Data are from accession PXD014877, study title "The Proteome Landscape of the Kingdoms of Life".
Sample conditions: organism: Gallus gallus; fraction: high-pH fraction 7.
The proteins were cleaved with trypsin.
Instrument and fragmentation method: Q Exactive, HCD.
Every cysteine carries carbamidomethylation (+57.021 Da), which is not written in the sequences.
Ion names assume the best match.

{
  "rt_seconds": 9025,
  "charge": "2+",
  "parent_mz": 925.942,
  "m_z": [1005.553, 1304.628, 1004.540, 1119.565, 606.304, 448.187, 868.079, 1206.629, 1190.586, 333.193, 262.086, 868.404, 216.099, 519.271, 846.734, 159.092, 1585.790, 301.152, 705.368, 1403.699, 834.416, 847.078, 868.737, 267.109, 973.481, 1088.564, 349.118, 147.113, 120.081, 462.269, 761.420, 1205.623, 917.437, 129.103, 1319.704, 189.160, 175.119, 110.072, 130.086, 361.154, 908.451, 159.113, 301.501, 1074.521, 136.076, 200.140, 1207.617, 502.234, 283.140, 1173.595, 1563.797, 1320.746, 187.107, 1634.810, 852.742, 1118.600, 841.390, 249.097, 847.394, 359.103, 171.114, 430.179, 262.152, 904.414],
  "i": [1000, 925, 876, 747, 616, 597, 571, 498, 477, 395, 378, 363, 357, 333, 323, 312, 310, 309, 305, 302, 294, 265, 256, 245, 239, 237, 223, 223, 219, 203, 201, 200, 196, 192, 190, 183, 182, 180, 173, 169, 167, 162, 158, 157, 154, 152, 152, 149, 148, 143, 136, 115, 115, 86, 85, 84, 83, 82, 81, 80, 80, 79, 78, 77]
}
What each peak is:
- 129.10: y1-H2O
- 130.09: y1-NH3
- 147.11: y1
- 159.09: imm. W
- 159.11: a2
- 187.11: b2
- 283.14: b3-H2O
- 301.15: b3
- 333.19: y2
- 349.12: int(SNM[Oxidation])
- 361.15: int(NM[Oxidation]V)
- 430.18: b4-H2O
- 448.19: b4
- 502.23: int(EVSW)
- 519.27: y3
- 606.30: y4
- 705.37: y5
- 834.42: y6
- 917.44: p-NH3++
- 1190.59: y10
- 1304.63: y11
- 1403.70: y12
Shortlist:
#1 VSNM[Oxidation]VNADGLEVSWWK	high, 99%
Elemental formula: C82H123N21O26S
Calculated mass: 1849.8669 Da
Backbone bonds with an ion: 11 of 15
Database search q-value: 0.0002
Precursor neutral mass: 1849.869 Da
Order taken from the database: V1-S2, A7-L10